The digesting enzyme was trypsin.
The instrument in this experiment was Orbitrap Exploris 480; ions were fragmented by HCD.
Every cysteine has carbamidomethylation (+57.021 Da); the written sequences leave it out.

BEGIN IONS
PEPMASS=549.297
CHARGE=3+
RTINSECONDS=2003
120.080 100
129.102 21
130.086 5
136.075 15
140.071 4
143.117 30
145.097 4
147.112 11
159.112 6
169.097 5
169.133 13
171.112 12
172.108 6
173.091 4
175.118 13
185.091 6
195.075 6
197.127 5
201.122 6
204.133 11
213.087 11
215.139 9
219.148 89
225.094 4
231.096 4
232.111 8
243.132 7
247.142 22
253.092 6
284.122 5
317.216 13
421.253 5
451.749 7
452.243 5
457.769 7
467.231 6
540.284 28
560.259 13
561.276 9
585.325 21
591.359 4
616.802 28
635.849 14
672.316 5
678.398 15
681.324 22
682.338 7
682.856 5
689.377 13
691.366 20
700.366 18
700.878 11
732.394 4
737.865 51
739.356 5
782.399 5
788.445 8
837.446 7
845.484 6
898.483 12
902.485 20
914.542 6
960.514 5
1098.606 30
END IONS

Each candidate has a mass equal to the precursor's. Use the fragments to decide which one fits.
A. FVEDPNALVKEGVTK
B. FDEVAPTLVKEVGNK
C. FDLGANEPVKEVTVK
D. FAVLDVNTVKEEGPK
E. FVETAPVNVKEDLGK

E.

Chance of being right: 99%
Marked peaks: 120.080: immonium F, 129.102: y1-H2O, 130.086: y1-NH3, 143.117: internal-LG-CO, 145.097: internal-TA-CO, 147.112: y1, 159.112: y3²⁺, 169.097: internal-AP, 169.133: internal-PV-CO, 171.112: internal-LG, 173.091: internal-TA, 197.127: internal-PV, 204.133: y2, 213.087: internal-ET-H2O, 219.148: a2, 231.096: internal-ET, 247.142: b2, 317.216: y3, 451.749: y8²⁺, 585.325: y11²⁺, 635.849: y12²⁺, 689.377: y6, 691.366: y13-H2O²⁺, 700.366: y13²⁺, 788.445: y7, 902.485: y8, 1098.606: y10